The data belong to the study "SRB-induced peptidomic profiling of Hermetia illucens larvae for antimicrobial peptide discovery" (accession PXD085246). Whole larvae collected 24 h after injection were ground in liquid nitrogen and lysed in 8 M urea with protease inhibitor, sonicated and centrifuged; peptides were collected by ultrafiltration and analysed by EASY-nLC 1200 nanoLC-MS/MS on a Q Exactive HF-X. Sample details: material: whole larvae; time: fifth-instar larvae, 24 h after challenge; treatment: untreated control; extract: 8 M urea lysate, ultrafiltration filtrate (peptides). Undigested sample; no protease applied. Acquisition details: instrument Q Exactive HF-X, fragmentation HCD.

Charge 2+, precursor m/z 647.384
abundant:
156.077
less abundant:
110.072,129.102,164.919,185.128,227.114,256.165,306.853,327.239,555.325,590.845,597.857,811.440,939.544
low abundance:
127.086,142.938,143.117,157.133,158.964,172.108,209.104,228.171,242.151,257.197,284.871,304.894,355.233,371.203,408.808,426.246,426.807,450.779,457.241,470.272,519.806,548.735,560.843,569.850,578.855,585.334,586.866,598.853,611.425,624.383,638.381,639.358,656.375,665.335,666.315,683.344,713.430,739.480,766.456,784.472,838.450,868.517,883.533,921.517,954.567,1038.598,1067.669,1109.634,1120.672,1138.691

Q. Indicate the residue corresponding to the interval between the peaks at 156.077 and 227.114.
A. Gap: 71.037 | Match: alanine (A) | Residue mass: 71.037

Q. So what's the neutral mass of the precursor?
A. In daltons, 1292.753, from (m/z − 1.00728) × 2.

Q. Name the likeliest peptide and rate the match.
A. {"IAAVKKQEAKAH": "99%"}

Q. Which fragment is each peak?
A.
156.077: y1 +H
227.114: y2 +A
426.246: y4 +AK
683.344: y6 +QE
811.440: y7 +K
470.272: y8^2+ +K
1038.598: y9 +V
519.806: y9^2+
1109.634: y10 +A
555.325: y10^2+
590.845: y11^2+ +A
185.128: b2 +IA
256.165: b3 +A
355.233: b4 +V
611.425: b6 +KK
739.480: b7 +Q
868.517: b8 +E
1138.691: b11 +AKA
569.850: b11^2+
209.104: y2-H2O
665.335: y6-H2O
666.315: y6-NH3
921.517: y8-H2O
1120.672: b11-H2O
560.843: b11-H2O^2+
157.133: a2
228.171: a3
327.239: a4
638.381: parent-H2O^2+
242.151: internal AAV
257.197: internal KK
457.241: internal KQEA
110.072: Imm-H

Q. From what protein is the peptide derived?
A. NADH-ubiquinone oxidoreductase 75 kDa subunit, mitochondrial (HERILL_LOCUS12324, A0A7R8UZA0), residues 716 to 727.

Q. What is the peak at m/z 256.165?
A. m/z 256.165: b3, the first 3 residues (IAA), charge 1+.

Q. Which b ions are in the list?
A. b2, b3, b4, b6, b7, b8 and b11.

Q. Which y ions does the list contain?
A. y1, y2, y4, y6, y7, y8, y9, y10 and y11.